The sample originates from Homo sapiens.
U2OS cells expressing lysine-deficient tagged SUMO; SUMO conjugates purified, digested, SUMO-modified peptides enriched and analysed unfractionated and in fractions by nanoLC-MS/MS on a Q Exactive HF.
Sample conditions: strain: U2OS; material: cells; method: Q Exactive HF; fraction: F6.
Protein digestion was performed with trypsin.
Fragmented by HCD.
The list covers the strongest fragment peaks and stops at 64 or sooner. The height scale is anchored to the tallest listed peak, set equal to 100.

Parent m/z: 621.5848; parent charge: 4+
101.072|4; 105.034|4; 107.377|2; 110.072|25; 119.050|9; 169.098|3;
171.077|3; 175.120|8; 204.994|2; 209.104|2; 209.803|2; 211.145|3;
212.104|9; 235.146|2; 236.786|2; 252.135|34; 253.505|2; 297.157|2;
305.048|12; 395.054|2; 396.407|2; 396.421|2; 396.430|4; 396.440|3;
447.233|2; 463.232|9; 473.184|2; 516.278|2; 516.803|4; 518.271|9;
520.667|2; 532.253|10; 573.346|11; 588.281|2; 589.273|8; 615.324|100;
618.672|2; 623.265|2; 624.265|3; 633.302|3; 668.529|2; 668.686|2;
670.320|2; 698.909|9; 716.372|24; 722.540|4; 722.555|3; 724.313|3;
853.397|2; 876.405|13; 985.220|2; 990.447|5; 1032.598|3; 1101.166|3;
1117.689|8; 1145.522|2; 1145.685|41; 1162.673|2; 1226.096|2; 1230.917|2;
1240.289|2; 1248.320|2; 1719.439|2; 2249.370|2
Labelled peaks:
ion	m/z
y1	175.120
y4	447.233
y5	518.271
y6	615.324
y7	716.372
y8	876.405
y9	990.447
b10	1032.598
b10²⁺	516.803
b11	1145.685
b11²⁺	573.346
b14²⁺	698.909
a11	1117.689
int. PA	169.098
int. PL	211.145
int. PN	212.104
int. PPG	252.135
int. PAQ	297.157
int. PPGPN	463.232
int. PNC(cam)T	473.184
int. PPGPNC(cam)	623.265
imm. Q	101.072
imm. H	110.072
Leading candidate: RLSGPLHTLGIPPGPNC(cam)TPAQGSR - high
Mods: carbamidomethylation on C17
Precursor mass error: +9.6 ppm
Intensity explained: 72%
Bond coverage: 10 of 23
Order not shown by the fragments: R1-G10, P12-G14, Q21-S23